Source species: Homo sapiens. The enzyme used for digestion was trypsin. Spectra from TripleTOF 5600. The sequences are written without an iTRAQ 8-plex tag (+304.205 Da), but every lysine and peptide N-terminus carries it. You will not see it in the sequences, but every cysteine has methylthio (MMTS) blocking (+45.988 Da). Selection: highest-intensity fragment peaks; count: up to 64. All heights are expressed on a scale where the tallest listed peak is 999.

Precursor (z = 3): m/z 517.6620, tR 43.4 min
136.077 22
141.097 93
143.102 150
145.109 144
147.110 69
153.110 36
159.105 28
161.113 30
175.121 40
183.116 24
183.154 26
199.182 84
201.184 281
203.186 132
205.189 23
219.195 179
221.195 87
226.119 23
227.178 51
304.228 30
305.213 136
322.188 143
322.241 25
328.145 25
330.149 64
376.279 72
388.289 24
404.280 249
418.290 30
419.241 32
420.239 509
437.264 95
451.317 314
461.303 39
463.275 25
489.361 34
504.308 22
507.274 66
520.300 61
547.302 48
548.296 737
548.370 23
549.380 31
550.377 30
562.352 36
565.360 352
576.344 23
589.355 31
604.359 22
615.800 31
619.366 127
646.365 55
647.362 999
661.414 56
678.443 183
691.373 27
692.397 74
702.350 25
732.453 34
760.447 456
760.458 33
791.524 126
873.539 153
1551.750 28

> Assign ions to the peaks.
305.213 whole tag, 451.317 y1, 520.300 a2, 548.296 b2, 565.360 y2, 619.366 a3, 647.362 b3, 661.414 y3-NH3, 678.443 y3, 732.453 a4, 760.447 b4, 791.524 y4, 873.539 b5

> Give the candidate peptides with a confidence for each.
ENVILINK
Certainty: 0.99